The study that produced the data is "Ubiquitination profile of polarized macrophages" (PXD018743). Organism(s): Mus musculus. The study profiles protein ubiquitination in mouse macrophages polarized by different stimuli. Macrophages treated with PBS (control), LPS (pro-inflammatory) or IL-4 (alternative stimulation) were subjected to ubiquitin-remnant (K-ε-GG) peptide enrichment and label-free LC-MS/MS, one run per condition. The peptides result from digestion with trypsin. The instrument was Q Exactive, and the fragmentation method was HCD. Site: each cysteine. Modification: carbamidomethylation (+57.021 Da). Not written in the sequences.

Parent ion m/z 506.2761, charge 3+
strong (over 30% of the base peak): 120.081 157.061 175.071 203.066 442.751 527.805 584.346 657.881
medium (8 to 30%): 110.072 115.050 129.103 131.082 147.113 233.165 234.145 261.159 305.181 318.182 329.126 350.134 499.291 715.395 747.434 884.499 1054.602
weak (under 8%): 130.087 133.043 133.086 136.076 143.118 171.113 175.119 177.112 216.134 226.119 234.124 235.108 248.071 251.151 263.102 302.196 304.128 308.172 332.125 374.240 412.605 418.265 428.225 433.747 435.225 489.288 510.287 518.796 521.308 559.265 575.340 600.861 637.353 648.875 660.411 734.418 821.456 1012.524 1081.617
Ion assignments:
147.113	y1
234.145	y2
305.181	y3
418.265	y4
660.411	y5
747.434	y6
884.499	y7
442.751	y7++
499.291	y8++
1054.602	y9
527.805	y9++
584.346	y10++
657.881	y11++
715.395	y12++
203.066	b2
350.134	b3
129.103	y1-H2O
130.087	y1-NH3
216.134	y2-H2O
433.747	y7-H2O++
518.796	y9-H2O++
575.340	y10-H2O++
648.875	y11-H2O++
332.125	b3-H2O
175.071	a2
143.118	internal LG-CO
171.113	internal LG
233.165	internal FL-CO
235.108	internal DF-CO
251.151	internal LH
261.159	internal FL
263.102	internal DF
308.172	internal GLH
318.182	internal FLG
110.072	H immonium
120.081	F immonium
Hits: {"SDFLGLHSK[+114.0429]LASK": "almost certain"}
Modifications: a diglycine remnant of ubiquitin on K9; Calculated mass: 1515.8045 Da; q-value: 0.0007; From protein: Sorting nexin-2 (Snx2, Q9CWK8); Location: 185-197; Species: Mus musculus; Observed mass: 1515.806 Da; Order taken from the database: none